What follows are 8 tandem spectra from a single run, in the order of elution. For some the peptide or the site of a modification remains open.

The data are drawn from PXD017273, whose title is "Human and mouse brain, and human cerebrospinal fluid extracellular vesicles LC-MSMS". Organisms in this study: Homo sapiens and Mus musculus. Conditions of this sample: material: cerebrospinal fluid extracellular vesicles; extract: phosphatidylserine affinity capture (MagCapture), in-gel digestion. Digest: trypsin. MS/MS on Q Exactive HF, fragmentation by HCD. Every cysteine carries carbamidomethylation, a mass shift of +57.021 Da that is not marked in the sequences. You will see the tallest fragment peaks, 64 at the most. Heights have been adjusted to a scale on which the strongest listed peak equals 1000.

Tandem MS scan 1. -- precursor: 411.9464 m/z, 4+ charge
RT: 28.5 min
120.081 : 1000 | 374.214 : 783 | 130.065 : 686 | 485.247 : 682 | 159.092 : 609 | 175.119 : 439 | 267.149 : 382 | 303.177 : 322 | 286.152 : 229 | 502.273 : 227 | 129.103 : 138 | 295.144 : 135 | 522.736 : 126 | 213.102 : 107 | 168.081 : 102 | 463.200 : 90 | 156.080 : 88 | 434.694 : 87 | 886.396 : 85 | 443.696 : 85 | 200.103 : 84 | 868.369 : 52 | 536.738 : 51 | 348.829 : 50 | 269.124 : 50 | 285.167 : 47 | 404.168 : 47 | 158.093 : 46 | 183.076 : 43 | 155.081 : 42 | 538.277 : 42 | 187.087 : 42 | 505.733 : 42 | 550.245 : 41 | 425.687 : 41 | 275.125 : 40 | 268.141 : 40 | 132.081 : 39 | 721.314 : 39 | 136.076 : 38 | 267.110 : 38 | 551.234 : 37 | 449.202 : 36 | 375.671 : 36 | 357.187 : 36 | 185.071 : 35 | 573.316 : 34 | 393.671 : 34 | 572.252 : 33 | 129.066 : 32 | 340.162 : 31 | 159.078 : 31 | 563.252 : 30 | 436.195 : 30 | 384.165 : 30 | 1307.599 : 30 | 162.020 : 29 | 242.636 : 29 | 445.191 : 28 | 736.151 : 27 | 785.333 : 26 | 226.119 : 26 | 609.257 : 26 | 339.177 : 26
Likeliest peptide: FFEHHSTWAQAQR (99%)
Precursor mass error: -1.7 ppm
Peak labels:
120.081 : 1000 [imm F] | 374.214 : 783 [y3] | 130.065 : 686 [?] | 485.247 : 682 [y4-NH3] | 159.092 : 609 [imm W] | 175.119 : 439 [y1] | 267.149 : 382 [a2] | 303.177 : 322 [y2] | 286.152 : 229 [y2-NH3] | 502.273 : 227 [y4] | 129.103 : 138 [?] | 295.144 : 135 [b2] | 522.736 : 126 [?] | 213.102 : 107 [?] | 168.081 : 102 [?] | 463.200 : 90 [?] | 156.080 : 88 [?] | 434.694 : 87 [b7-H2O++] | 886.396 : 85 [?] | 443.696 : 85 [b7++] | 200.103 : 84 [internal AQ] | 868.369 : 52 [b7-H2O] | 536.738 : 51 [b8++] | 348.829 : 50 [?] | 269.124 : 50 [?] | 285.167 : 47 [y2-H2O] | 404.168 : 47 [internal EHH] | 158.093 : 46 [y1-NH3] | 183.076 : 43 [?] | 155.081 : 42 [?] | 538.277 : 42 [?] | 187.087 : 42 [?] | 505.733 : 42 [?] | 550.245 : 41 [?] | 425.687 : 41 [?] | 275.125 : 40 [internal HH] | 268.141 : 40 [?] | 132.081 : 39 [?] | 721.314 : 39 [?] | 136.076 : 38 [?] | 267.110 : 38 [internal EH] | 551.234 : 37 [internal FEHH] | 449.202 : 36 [?] | 375.671 : 36 [?] | 357.187 : 36 [y3-NH3] | 185.071 : 35 [?] | 573.316 : 34 [?] | 393.671 : 34 [?] | 572.252 : 33 [b9++] | 129.066 : 32 [?] | 340.162 : 31 [?] | 159.078 : 31 [?] | 563.252 : 30 [b9-H2O++] | 436.195 : 30 [?] | 384.165 : 30 [b6-H2O++] | 1307.599 : 30 [?] | 162.020 : 29 [?] | 242.636 : 29 [?] | 445.191 : 28 [?] | 736.151 : 27 [?] | 785.333 : 26 [b6] | 226.119 : 26 [?] | 609.257 : 26 [?] | 339.177 : 26 [?]

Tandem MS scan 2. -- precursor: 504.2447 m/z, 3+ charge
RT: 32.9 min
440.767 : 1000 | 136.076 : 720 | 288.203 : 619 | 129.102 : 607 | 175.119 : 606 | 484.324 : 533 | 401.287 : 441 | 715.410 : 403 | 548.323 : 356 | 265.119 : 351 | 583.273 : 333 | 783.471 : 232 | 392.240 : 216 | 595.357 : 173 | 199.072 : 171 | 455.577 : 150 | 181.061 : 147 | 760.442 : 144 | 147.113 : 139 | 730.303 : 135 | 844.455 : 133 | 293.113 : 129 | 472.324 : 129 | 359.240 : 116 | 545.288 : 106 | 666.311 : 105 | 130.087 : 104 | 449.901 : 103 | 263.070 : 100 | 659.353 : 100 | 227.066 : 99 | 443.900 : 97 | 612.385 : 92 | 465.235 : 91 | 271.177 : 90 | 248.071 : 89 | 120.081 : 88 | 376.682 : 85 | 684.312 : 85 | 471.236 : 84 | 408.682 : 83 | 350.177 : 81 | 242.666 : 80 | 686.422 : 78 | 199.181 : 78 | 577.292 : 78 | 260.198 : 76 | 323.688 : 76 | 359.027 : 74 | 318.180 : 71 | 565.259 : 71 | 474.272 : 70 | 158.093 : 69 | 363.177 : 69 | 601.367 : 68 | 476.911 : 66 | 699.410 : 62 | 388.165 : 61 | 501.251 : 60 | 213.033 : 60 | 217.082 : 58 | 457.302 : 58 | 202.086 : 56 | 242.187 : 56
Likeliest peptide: EDLKDM[Oxidation]SQM[Oxidation]ILR (90%)
Precursor mass error: -2.9 ppm
Peak labels:
440.767 : 1000 [?] | 136.076 : 720 [?] | 288.203 : 619 [y2] | 129.102 : 607 [?] | 175.119 : 606 [y1] | 484.324 : 533 [y4-CH4SO] | 401.287 : 441 [y3] | 715.410 : 403 [?] | 548.323 : 356 [y4] | 265.119 : 351 [?] | 583.273 : 333 [b5-H2O] | 783.471 : 232 [?] | 392.240 : 216 [?] | 595.357 : 173 [?] | 199.072 : 171 [?] | 455.577 : 150 [?] | 181.061 : 147 [?] | 760.442 : 144 [?] | 147.113 : 139 [?] | 730.303 : 135 [b6-H2O] | 844.455 : 133 [?] | 293.113 : 129 [?] | 472.324 : 129 [?] | 359.240 : 116 [?] | 545.288 : 106 [y9-CH4SO++] | 666.311 : 105 [?] | 130.087 : 104 [?] | 449.901 : 103 [?] | 263.070 : 100 [?] | 659.353 : 100 [y5-NH3] | 227.066 : 99 [b2-H2O] | 443.900 : 97 [?] | 612.385 : 92 [y5-CH4SO] | 465.235 : 91 [?] | 271.177 : 90 [y2-NH3] | 248.071 : 89 [?] | 120.081 : 88 [?] | 376.682 : 85 [?] | 684.312 : 85 [?] | 471.236 : 84 [?] | 408.682 : 83 [?] | 350.177 : 81 [?] | 242.666 : 80 [?] | 686.422 : 78 [?] | 199.181 : 78 [?] | 577.292 : 78 [y9++] | 260.198 : 76 [?] | 323.688 : 76 [?] | 359.027 : 74 [?] | 318.180 : 71 [?] | 565.259 : 71 [?] | 474.272 : 70 [?] | 158.093 : 69 [y1-NH3] | 363.177 : 69 [?] | 601.367 : 68 [?] | 476.911 : 66 [?] | 699.410 : 62 [?] | 388.165 : 61 [?] | 501.251 : 60 [?] | 213.033 : 60 [?] | 217.082 : 58 [a2] | 457.302 : 58 [?] | 202.086 : 56 [?] | 242.187 : 56 [?]

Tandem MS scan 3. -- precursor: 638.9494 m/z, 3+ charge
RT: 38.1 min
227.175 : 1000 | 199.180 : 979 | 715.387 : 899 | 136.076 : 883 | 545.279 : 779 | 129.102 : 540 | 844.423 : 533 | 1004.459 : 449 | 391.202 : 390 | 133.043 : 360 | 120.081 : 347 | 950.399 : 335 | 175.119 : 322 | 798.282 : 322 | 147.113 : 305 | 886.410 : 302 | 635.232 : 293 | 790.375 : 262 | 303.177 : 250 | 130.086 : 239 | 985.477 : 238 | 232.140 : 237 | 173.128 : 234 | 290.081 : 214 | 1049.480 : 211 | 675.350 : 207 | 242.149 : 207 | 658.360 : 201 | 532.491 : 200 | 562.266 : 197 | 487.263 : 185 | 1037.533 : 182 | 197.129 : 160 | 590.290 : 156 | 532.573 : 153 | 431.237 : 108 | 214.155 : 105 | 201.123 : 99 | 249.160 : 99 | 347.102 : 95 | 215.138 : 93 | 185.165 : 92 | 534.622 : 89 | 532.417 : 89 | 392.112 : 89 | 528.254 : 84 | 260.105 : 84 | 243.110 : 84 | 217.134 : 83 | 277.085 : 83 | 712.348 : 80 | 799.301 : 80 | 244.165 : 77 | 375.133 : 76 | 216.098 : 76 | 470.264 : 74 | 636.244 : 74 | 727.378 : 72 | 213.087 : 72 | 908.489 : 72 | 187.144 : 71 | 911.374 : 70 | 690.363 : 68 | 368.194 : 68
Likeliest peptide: M[Oxidation]EDSGVYLCEGINQAGR (99%)
Precursor mass error: +0.8 ppm
Peak labels:
227.175 : 1000 [?] | 199.180 : 979 [?] | 715.387 : 899 [y7] | 136.076 : 883 [imm Y] | 545.279 : 779 [y5] | 129.102 : 540 [?] | 844.423 : 533 [y8] | 1004.459 : 449 [y9] | 391.202 : 390 [?] | 133.043 : 360 [imm C(cam)] | 120.081 : 347 [?] | 950.399 : 335 [?] | 175.119 : 322 [y1] | 798.282 : 322 [?] | 147.113 : 305 [?] | 886.410 : 302 [?] | 635.232 : 293 [b6] | 790.375 : 262 [?] | 303.177 : 250 [y3] | 130.086 : 239 [?] | 985.477 : 238 [?] | 232.140 : 237 [y2] | 173.128 : 234 [?] | 290.081 : 214 [?] | 1049.480 : 211 [?] | 675.350 : 207 [?] | 242.149 : 207 [?] | 658.360 : 201 [y6] | 532.491 : 200 [?] | 562.266 : 197 [?] | 487.263 : 185 [?] | 1037.533 : 182 [?] | 197.129 : 160 [?] | 590.290 : 156 [?] | 532.573 : 153 [?] | 431.237 : 108 [y4] | 214.155 : 105 [?] | 201.123 : 99 [?] | 249.160 : 99 [?] | 347.102 : 95 [internal CEG] | 215.138 : 93 [?] | 185.165 : 92 [?] | 534.622 : 89 [?] | 532.417 : 89 [?] | 392.112 : 89 [b3] | 528.254 : 84 [y5-NH3] | 260.105 : 84 [?] | 243.110 : 84 [?] | 217.134 : 83 [?] | 277.085 : 83 [b2] | 712.348 : 80 [?] | 799.301 : 80 [?] | 244.165 : 77 [?] | 375.133 : 76 [?] | 216.098 : 76 [?] | 470.264 : 74 [?] | 636.244 : 74 [?] | 727.378 : 72 [?] | 213.087 : 72 [b2-CH4SO] | 908.489 : 72 [?] | 187.144 : 71 [?] | 911.374 : 70 [b8] | 690.363 : 68 [?] | 368.194 : 68 [?]
Probably co-isolated: LLVCDLGNPM[Oxidation]K, charge 2, m/z 638.33; its peaks: y1 147.11, b2 227.18, y3 391.20, y5 562.27, y6 675.35, y7 790.38, y8 950.40, y9 1049.48

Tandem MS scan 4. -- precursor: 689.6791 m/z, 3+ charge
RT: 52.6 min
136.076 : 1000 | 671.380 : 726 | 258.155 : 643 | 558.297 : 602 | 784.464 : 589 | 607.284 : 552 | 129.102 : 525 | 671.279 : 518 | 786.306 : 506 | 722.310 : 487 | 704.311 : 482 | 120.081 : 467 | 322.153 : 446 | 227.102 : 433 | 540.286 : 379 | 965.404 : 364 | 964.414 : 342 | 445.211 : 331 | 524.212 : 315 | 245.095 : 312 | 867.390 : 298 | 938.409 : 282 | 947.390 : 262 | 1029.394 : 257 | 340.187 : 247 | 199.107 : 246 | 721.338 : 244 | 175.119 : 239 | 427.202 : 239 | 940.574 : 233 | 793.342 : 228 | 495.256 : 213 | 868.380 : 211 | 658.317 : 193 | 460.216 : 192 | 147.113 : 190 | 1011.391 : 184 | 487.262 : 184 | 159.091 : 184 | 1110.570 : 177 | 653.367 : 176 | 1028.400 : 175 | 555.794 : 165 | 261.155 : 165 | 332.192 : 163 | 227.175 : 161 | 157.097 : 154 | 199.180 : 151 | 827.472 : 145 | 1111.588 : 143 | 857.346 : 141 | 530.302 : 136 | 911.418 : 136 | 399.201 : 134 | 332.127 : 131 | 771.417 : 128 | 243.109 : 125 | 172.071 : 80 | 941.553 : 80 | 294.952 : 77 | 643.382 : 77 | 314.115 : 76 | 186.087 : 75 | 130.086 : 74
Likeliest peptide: LPM[Oxidation]SIIIVGVGNADFSDM[Oxidation]R (99%)
Precursor mass error: -1.1 ppm
Peak labels:
136.076 : 1000 [?] | 671.380 : 726 [b6] | 258.155 : 643 [y2-CH4SO] | 558.297 : 602 [b5] | 784.464 : 589 [b7] | 607.284 : 552 [y5-CH4SO] | 129.102 : 525 [?] | 671.279 : 518 [y5] | 786.306 : 506 [y6] | 722.310 : 487 [y6-CH4SO] | 704.311 : 482 [?] | 120.081 : 467 [imm F] | 322.153 : 446 [y2] | 227.102 : 433 [?] | 540.286 : 379 [b5-H2O] | 965.404 : 364 [?] | 964.414 : 342 [y9-CH4SO] | 445.211 : 331 [b4] | 524.212 : 315 [y4] | 245.095 : 312 [?] | 867.390 : 298 [?] | 938.409 : 282 [?] | 947.390 : 262 [?] | 1029.394 : 257 [?] | 340.187 : 247 [?] | 199.107 : 246 [?] | 721.338 : 244 [?] | 175.119 : 239 [y1] | 427.202 : 239 [b4-H2O] | 940.574 : 233 [?] | 793.342 : 228 [y7-CH4SO] | 495.256 : 213 [?] | 868.380 : 211 [?] | 658.317 : 193 [?] | 460.216 : 192 [y4-CH4SO] | 147.113 : 190 [?] | 1011.391 : 184 [y9-NH3] | 487.262 : 184 [?] | 159.091 : 184 [?] | 1110.570 : 177 [?] | 653.367 : 176 [b6-H2O] | 1028.400 : 175 [y9] | 555.794 : 165 [?] | 261.155 : 165 [?] | 332.192 : 163 [?] | 227.175 : 161 [?] | 157.097 : 154 [?] | 199.180 : 151 [?] | 827.472 : 145 [?] | 1111.588 : 143 [?] | 857.346 : 141 [y7] | 530.302 : 136 [a5] | 911.418 : 136 [?] | 399.201 : 134 [?] | 332.127 : 131 [internal PM[Oxidation]S] | 771.417 : 128 [?] | 243.109 : 125 [internal GNA] | 172.071 : 80 [?] | 941.553 : 80 [?] | 294.952 : 77 [?] | 643.382 : 77 [a6] | 314.115 : 76 [internal PM[Oxidation]S-H2O] | 186.087 : 75 [?] | 130.086 : 74 [?]

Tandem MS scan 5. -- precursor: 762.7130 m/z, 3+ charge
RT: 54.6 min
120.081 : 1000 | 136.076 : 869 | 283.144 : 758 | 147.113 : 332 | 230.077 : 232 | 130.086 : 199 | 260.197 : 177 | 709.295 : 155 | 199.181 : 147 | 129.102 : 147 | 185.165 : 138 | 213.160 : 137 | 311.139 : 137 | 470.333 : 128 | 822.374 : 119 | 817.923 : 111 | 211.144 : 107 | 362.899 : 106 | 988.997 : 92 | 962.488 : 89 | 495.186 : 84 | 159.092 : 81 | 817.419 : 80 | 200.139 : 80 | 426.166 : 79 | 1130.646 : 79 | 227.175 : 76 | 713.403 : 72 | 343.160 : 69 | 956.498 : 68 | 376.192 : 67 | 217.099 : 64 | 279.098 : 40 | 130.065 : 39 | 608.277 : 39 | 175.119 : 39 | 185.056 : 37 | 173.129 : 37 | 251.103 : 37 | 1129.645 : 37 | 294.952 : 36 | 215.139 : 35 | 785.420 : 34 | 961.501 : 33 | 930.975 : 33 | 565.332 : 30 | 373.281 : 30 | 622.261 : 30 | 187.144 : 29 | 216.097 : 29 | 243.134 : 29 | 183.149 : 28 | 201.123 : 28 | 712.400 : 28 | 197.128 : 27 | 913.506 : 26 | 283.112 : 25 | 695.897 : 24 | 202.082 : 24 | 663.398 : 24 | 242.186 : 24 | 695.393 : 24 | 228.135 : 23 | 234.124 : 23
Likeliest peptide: FYDNIEDM[Oxidation]IGYRPWPLIK (99%)
Precursor mass error: -0.8 ppm
Peak labels:
120.081 : 1000 [imm F] | 136.076 : 869 [imm Y] | 283.144 : 758 [a2] | 147.113 : 332 [y1] | 230.077 : 232 [internal DN] | 130.086 : 199 [y1-NH3] | 260.197 : 177 [y2] | 709.295 : 155 [?] | 199.181 : 147 [internal LI-CO] | 129.102 : 147 [y1-H2O] | 185.165 : 138 [?] | 213.160 : 137 [?] | 311.139 : 137 [b2] | 470.333 : 128 [y4] | 822.374 : 119 [?] | 817.923 : 111 [y13++ M+1] | 211.144 : 107 [internal PL] | 362.899 : 106 [?] | 988.997 : 92 [?] | 962.488 : 89 [?] | 495.186 : 84 [?] | 159.092 : 81 [imm W] | 817.419 : 80 [y13++] | 200.139 : 80 [internal NI-CO] | 426.166 : 79 [b3] | 1130.646 : 79 [?] | 227.175 : 76 [internal LI] | 713.403 : 72 [?] | 343.160 : 69 [internal DNI] | 956.498 : 68 [?] | 376.192 : 67 [?] | 217.099 : 64 [?] | 279.098 : 40 [internal YD] | 130.065 : 39 [?] | 608.277 : 39 [?] | 175.119 : 39 [?] | 185.056 : 37 [?] | 173.129 : 37 [?] | 251.103 : 37 [internal YD-CO] | 1129.645 : 37 [y9] | 294.952 : 36 [?] | 215.139 : 35 [internal IE-CO] | 785.420 : 34 [y13-CH4SO++] | 961.501 : 33 [?] | 930.975 : 33 [?] | 565.332 : 30 [y9++] | 373.281 : 30 [y3] | 622.261 : 30 [?] | 187.144 : 29 [y3++] | 216.097 : 29 [?] | 243.134 : 29 [internal IE] | 183.149 : 28 [internal PL-CO] | 201.123 : 28 [?] | 712.400 : 28 [?] | 197.128 : 27 [?] | 913.506 : 26 [?] | 283.112 : 25 [?] | 695.897 : 24 [y11++ M+1] | 202.082 : 24 [internal DN-CO] | 663.398 : 24 [?] | 242.186 : 24 [y2-H2O] | 695.393 : 24 [y11++] | 228.135 : 23 [internal NI] | 234.124 : 23 [?]
Probably co-isolated: VLYDAEISQIHQSVTDTNVILSMDNSR, charge 4, m/z 762.88; its peaks: y1 175.12, b2 213.16, y3 376.19, y5 622.26, y6 709.30, y7 822.37

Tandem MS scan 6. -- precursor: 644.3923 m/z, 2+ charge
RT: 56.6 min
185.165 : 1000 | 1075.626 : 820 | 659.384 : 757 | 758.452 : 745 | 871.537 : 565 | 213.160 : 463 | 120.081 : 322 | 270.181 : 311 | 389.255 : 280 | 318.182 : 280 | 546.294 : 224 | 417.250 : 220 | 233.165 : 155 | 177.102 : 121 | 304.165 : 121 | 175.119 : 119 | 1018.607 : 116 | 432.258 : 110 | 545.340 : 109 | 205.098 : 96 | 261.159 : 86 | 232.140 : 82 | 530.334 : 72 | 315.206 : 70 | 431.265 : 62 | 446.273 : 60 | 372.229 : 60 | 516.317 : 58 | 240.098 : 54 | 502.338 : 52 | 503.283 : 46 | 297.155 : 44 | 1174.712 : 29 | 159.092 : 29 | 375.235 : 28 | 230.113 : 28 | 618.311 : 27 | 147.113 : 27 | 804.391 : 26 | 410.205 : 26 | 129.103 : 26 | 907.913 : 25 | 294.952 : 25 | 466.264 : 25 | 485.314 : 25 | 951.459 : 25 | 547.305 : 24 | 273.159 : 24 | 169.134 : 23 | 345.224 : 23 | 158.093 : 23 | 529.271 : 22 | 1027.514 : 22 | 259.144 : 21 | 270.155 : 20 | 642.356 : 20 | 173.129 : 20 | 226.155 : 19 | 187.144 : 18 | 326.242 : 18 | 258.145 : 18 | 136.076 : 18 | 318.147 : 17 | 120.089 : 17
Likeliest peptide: LVGFLVINSLGR (99%)
Precursor mass error: -0.8 ppm
Peak labels:
185.165 : 1000 [a2] | 1075.626 : 820 [y10] | 659.384 : 757 [y6] | 758.452 : 745 [y7] | 871.537 : 565 [y8] | 213.160 : 463 [b2] | 120.081 : 322 [imm F] | 270.181 : 311 [b3] | 389.255 : 280 [a4] | 318.182 : 280 [internal GFL] | 546.294 : 224 [?] | 417.250 : 220 [b4] | 233.165 : 155 [internal FL-CO] | 177.102 : 121 [internal GF-CO] | 304.165 : 121 [internal VGF] | 175.119 : 119 [y1] | 1018.607 : 116 [y9] | 432.258 : 110 [y4] | 545.340 : 109 [?] | 205.098 : 96 [internal GF] | 261.159 : 86 [internal FL] | 232.140 : 82 [y2] | 530.334 : 72 [b5] | 315.206 : 70 [?] | 431.265 : 62 [?] | 446.273 : 60 [?] | 372.229 : 60 [?] | 516.317 : 58 [?] | 240.098 : 54 [?] | 502.338 : 52 [a5] | 503.283 : 46 [?] | 297.155 : 44 [?] | 1174.712 : 29 [?] | 159.092 : 29 [?] | 375.235 : 28 [?] | 230.113 : 28 [?] | 618.311 : 27 [?] | 147.113 : 27 [?] | 804.391 : 26 [?] | 410.205 : 26 [?] | 129.103 : 26 [?] | 907.913 : 25 [?] | 294.952 : 25 [?] | 466.264 : 25 [?] | 485.314 : 25 [?] | 951.459 : 25 [?] | 547.305 : 24 [?] | 273.159 : 24 [?] | 169.134 : 23 [?] | 345.224 : 23 [y3] | 158.093 : 23 [y1-NH3] | 529.271 : 22 [y5-NH3] | 1027.514 : 22 [?] | 259.144 : 21 [?] | 270.155 : 20 [?] | 642.356 : 20 [y6-NH3] | 173.129 : 20 [?] | 226.155 : 19 [?] | 187.144 : 18 [?] | 326.242 : 18 [internal LVI] | 258.145 : 18 [internal SLG] | 136.076 : 18 [?] | 318.147 : 17 [?] | 120.089 : 17 [?]
Probably co-isolated: EQLGPVTQEFWDNLEK, charge 3, m/z 644.98; its peaks: y1 147.11, y4 503.28, y5 618.31, y6 804.39, y7 951.46

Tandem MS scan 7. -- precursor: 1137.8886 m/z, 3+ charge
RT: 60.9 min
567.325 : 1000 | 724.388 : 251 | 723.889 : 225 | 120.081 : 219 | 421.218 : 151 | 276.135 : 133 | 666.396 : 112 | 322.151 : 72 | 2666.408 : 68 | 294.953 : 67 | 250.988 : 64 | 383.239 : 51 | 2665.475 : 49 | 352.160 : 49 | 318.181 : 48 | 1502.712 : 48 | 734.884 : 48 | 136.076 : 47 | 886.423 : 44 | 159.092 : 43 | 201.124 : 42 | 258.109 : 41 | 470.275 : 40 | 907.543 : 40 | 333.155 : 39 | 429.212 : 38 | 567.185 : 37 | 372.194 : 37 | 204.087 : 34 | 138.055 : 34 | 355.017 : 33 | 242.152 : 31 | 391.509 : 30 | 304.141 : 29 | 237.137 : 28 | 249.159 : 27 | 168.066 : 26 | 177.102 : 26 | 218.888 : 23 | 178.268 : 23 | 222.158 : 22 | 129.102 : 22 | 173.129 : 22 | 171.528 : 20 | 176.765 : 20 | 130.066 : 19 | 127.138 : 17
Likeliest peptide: LGFQEFYIQGGDWGSLICTNM[Oxidation]AQLVPSHVK (60%)
Peak labels:
567.325 : 1000 [y5] | 724.388 : 251 [?] | 723.889 : 225 [?] | 120.081 : 219 [imm F] | 421.218 : 151 [internal VPSH] | 276.135 : 133 [internal FQ] | 666.396 : 112 [y6] | 322.151 : 72 [internal PSH] | 2666.408 : 68 [?] | 294.953 : 67 [?] | 250.988 : 64 [?] | 383.239 : 51 [y3] | 2665.475 : 49 [?] | 352.160 : 49 [?] | 318.181 : 48 [b3] | 1502.712 : 48 [?] | 734.884 : 48 [?] | 136.076 : 47 [imm Y] | 886.423 : 44 [?] | 159.092 : 43 [imm W] | 201.124 : 42 [internal SL] | 258.109 : 41 [internal QE] | 470.275 : 40 [y4] | 907.543 : 40 [y8] | 333.155 : 39 [internal GFQ] | 429.212 : 38 [b4-NH3] | 567.185 : 37 [?] | 372.194 : 37 [?] | 204.087 : 34 [?] | 138.055 : 34 [?] | 355.017 : 33 [?] | 242.152 : 31 [internal IQ] | 391.509 : 30 [?] | 304.141 : 29 [internal PSH-H2O] | 237.137 : 28 [internal HV] | 249.159 : 27 [?] | 168.066 : 26 [?] | 177.102 : 26 [?] | 218.888 : 23 [?] | 178.268 : 23 [?] | 222.158 : 22 [?] | 129.102 : 22 [y1-H2O] | 173.129 : 22 [internal SL-CO] | 171.528 : 20 [?] | 176.765 : 20 [?] | 130.066 : 19 [?] | 127.138 : 17 [?]

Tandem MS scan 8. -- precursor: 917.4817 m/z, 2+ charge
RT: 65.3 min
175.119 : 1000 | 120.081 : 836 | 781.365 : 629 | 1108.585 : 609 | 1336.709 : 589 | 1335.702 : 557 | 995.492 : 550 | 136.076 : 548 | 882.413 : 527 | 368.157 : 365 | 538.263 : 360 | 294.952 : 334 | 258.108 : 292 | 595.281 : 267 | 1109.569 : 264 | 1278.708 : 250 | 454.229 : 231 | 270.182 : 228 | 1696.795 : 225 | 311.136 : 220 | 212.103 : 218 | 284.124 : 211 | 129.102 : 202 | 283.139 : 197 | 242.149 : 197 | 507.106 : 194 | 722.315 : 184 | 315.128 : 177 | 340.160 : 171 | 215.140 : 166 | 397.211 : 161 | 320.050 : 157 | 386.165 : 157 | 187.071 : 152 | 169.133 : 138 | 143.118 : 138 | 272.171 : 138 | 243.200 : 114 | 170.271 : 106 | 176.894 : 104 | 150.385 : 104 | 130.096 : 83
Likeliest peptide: EGAAGLGGLLLTGWTFDR (99%)
Precursor mass error: +3.7 ppm
Peak labels:
175.119 : 1000 [y1] | 120.081 : 836 [imm F] | 781.365 : 629 [y6] | 1108.585 : 609 [y9] | 1336.709 : 589 [y12 M+1] | 1335.702 : 557 [y12] | 995.492 : 550 [y8] | 136.076 : 548 [?] | 882.413 : 527 [y7] | 368.157 : 365 [b5-H2O] | 538.263 : 360 [y4] | 294.952 : 334 [?] | 258.108 : 292 [b3] | 595.281 : 267 [b8-H2O] | 1109.569 : 264 [?] | 1278.708 : 250 [?] | 454.229 : 231 [?] | 270.182 : 228 [?] | 1696.795 : 225 [?] | 311.136 : 220 [b4-H2O] | 212.103 : 218 [?] | 284.124 : 211 [?] | 129.102 : 202 [?] | 283.139 : 197 [?] | 242.149 : 197 [internal AGL] | 507.106 : 194 [?] | 722.315 : 184 [?] | 315.128 : 177 [?] | 340.160 : 171 [?] | 215.140 : 166 [internal LT] | 397.211 : 161 [?] | 320.050 : 157 [?] | 386.165 : 157 [b5] | 187.071 : 152 [b2] | 169.133 : 138 [?] | 143.118 : 138 [?] | 272.171 : 138 [?] | 243.200 : 114 [?] | 170.271 : 106 [?] | 176.894 : 104 [?] | 150.385 : 104 [?] | 130.096 : 83 [?]